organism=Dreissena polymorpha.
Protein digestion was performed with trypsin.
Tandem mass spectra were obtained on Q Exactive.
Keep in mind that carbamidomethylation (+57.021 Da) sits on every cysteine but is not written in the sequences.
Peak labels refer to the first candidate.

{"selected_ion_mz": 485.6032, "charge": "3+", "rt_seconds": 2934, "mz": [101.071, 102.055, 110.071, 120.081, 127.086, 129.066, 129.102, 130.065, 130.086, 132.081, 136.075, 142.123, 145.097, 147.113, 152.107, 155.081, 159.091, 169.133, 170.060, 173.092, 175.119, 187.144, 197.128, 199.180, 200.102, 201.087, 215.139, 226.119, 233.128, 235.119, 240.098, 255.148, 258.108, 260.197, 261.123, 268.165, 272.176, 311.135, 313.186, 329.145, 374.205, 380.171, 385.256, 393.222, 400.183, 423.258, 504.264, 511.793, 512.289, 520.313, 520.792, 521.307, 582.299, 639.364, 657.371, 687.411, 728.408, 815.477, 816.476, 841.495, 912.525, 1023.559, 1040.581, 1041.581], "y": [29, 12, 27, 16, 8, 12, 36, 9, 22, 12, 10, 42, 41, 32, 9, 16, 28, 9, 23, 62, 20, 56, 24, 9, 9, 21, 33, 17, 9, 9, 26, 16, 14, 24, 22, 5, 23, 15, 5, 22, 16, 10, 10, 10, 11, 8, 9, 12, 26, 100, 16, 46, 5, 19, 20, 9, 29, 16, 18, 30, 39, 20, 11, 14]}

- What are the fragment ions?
  101.071 = imm(Q) | 102.055 = imm(E) | 110.071 = imm(H) | 129.102 = y1-H2O | 130.086 = y1-NH3 | 136.075 = imm(Y) | 147.113 = y1 | 187.144 = a2 | 197.128 = b2-H2O | 215.139 = b2 | 260.197 = y2 | 268.165 = b3-H2O | 311.135 = int AEQ-H2O | 313.186 = int QAL | 329.145 = int AEQ | 374.205 = int PYL | 393.222 = int ALAH | 400.183 = int AEQA | 423.258 = y3 | 512.289 = y9-NH3^2+ | 520.313 = y4 | 520.792 = y9^2+ | 657.371 = y5 | 728.408 = y6 | 841.495 = y7 | 912.525 = y8 | 1023.559 = y9-NH3 | 1040.581 = y9 | 1041.581 = y9 M+1

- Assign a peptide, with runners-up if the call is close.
  ITAEQALAHPYLK, 99%

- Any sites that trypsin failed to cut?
  No missed cleavages.

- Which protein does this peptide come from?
  mitogen-activated protein kinase (DPMN_122133, A0A9D4JU70), residues 300 to 312 (shared; other genes: 1).

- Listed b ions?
  b2.